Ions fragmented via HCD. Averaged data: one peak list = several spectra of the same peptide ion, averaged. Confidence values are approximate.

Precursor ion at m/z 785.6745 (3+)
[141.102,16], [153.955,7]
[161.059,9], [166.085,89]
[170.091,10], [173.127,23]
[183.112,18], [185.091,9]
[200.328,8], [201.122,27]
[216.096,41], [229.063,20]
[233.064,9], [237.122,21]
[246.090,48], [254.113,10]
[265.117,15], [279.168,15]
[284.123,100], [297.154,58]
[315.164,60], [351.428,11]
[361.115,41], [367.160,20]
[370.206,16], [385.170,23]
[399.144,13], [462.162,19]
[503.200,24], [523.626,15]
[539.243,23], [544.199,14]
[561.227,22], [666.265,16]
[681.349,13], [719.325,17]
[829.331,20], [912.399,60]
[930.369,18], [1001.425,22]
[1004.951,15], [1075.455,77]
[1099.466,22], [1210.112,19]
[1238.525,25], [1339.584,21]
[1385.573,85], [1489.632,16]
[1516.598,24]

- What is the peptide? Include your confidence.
  1. VTNMDPADTATYYC(+57.02)ARDMIF | high, 99%

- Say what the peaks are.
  [(284.123, "int. DPA"), (166.085, "y1"), (1075.455, "y8"), (912.399, "y7"), (315.164, "b3"), (297.154, "b3-H2O"), (246.090, "int. NM"), (216.096, "int. TN"), (361.115, "int. NMD"), (201.122, "b2"), (1238.525, "y9"), (503.200, "int. C(+57.02)ARD"), (173.127, "a2"), (385.170, "int. PADT"), (561.227, "b5"), (1099.466, "b11-H2O"), (1339.584, "y10"), (237.122, "int. TY-CO"), (462.162, "int. TNMD"), (183.112, "b2-H2O"), (265.117, "int. TY"), (279.168, "y2"), (544.199, "b5-NH3"), (399.144, "int. DPAD")]

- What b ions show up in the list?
  b2, b3 and b5.